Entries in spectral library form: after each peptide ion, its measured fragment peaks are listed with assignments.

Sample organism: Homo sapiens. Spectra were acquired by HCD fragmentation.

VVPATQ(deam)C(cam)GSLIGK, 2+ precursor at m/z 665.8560
1165.6448 | 39
1132.5675 | 354 "y11"
1064.5681 | 90
1052.5543 | 130
1035.5121 | 196 "y10"
981.5106 | 69
964.4779 | 372 "y9"
929.4334 | 105
917.5074 | 96
911.4395 | 64
910.4770 | 56
863.4321 | 127 "y8"
840.4191 | 131
819.4319 | 47
818.4418 | 128
816.3517 | 90
798.9131 | 180
798.3564 | 69
785.4196 | 42
756.3956 | 39
750.3827 | 54
747.3968 | 50
744.3716 | 48
743.3564 | 68
734.3873 | 166 "y7"
676.3635 | 45
657.3427 | 58 "precursor-NH3^2+"
656.8532 | 50 "precursor-H2O^2+"
643.8595 | 65
613.8351 | 52
601.3195 | 50
585.2755 | 42
574.3658 | 67
566.7867 | 999 "y11^2+"
564.2998 | 125
563.7997 | 102
557.7811 | 262 "y11-H2O^2+"
533.2852 | 50
514.2424 | 44
476.2463 | 41
421.2163 | 40
420.7149 | 38
415.1721 | 82
399.1867 | 56 "PATQ(deam) internal"
359.0284 | 139
317.2183 | 77 "y3"
270.1448 | 70 "PAT internal"
268.1040 | 117
254.1132 | 56
250.0934 | 45
244.1654 | 62
226.1187 | 47
225.0980 | 43
212.1028 | 57
204.1342 | 219 "y2"
201.0871 | 46
199.1439 | 83 "b2"
175.1188 | 47
173.0918 | 54 "AT internal"
171.1491 | 220 "a2"
169.0972 | 179 "PA internal"
155.0815 | 38 "AT-H2O internal"
147.1129 | 87 "y1"
141.1021 | 133 "PA-CO internal"
Probability: 99%